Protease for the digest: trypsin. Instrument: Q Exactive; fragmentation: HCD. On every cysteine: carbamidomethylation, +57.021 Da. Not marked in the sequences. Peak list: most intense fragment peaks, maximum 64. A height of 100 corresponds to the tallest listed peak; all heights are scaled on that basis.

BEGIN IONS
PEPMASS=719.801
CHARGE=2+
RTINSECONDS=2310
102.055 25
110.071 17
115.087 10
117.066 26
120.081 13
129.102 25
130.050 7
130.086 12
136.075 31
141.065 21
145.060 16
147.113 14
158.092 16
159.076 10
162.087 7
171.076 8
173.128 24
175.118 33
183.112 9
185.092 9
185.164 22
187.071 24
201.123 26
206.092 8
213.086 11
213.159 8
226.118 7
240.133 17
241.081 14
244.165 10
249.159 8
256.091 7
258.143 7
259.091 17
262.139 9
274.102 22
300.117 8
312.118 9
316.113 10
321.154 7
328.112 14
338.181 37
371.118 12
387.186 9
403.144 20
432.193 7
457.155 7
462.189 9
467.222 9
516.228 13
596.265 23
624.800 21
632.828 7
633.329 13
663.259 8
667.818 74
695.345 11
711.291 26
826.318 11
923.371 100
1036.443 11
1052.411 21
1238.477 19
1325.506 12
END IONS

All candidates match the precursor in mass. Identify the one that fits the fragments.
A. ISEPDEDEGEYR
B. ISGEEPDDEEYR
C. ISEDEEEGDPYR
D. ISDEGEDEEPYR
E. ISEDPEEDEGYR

Option B. Matches (b and y ions) = 7 for A, 16 for B, 6 for C, 6 for D and 6 for E.

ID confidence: confident
Labelled peaks: 102.055 [immonium E] | 117.066 [internal-SG-CO] | 136.075 [immonium Y] | 145.060 [internal-SG] | 158.092 [y1-NH3] | 159.076 [internal-GE-CO] | 173.128 [a2] | 175.118 [y1] | 183.112 [b2-H2O] | 185.092 [internal-PD-CO] | 187.071 [internal-GE] | 201.123 [b2] | 213.086 [internal-PD] | 240.133 [b3-H2O] | 241.081 [internal-EE-H2O] | 256.091 [internal-SGE-H2O] | 258.143 [b3] | 259.091 [internal-EE] | 274.102 [internal-SGE] | 316.113 [internal-GEE] | 321.154 [y2-NH3] | 328.112 [internal-PDD] | 338.181 [y2] | 387.186 [b4] | 403.144 [internal-SGEE] | 457.155 [internal-EPDD] | 462.189 [y7++] | 467.222 [y3] | 516.228 [b5] | 596.265 [y4] | 663.259 [y11++] | 711.291 [y5] | 826.318 [y6] | 923.371 [y7] | 1052.411 [y8] | 1238.477 [y10] | 1325.506 [y11]